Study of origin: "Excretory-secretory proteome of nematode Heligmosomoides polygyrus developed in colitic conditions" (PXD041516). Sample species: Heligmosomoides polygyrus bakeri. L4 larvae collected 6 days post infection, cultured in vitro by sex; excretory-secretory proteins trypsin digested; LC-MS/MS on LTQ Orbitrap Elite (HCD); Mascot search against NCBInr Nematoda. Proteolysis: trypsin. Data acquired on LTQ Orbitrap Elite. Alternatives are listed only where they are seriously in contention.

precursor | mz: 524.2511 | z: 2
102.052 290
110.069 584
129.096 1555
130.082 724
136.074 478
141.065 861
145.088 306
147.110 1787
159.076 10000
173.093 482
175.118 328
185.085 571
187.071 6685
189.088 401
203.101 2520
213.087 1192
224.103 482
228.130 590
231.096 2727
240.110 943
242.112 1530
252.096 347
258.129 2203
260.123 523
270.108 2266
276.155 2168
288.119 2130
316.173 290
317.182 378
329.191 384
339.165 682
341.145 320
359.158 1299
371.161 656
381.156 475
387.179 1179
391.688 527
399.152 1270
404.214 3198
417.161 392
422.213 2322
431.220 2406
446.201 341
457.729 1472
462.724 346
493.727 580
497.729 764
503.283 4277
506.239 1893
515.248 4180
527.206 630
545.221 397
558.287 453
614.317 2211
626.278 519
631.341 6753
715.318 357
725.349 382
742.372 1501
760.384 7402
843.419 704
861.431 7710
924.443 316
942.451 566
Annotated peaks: 147.110: y1, 159.076: a2, 173.093: internal-AT, 187.071: b2, 203.101: internal-TE-28, 213.087: internal-TE-18, 231.096: internal-TE, 260.123: a3, 270.108: b3-18, 276.155: y2, 288.119: b3, 316.173: y5(2+), 341.145: internal-TEQ-18, 359.158: internal-TEQ, 399.152: b4-18, 404.214: y3, 417.161: b4, 422.213: y7-18(2+), 431.220: y7(2+), 457.729: y8-18(2+), 503.283: y4, 515.248: p-18(2+), 527.206: b5-18, 545.221: b5, 614.317: y5-17, 626.278: b6-18, 631.341: y5, 742.372: y6-18, 760.384: y6, 843.419: y7-18, 861.431: y7
Interpretation: DATEQVQEK
Assignment confidence: 0.99
Other possibilities: -
PTMs: none; Elemental formula: C42H70N12O19; Calculated mass: 1046.4880 Da; Mass error: -0.4 ppm; Intensity explained: 78%; Backbone bonds with an ion: 7 of 8; Observed mass: 1046.488 Da; Residues whose order the peaks leave open: D1-A2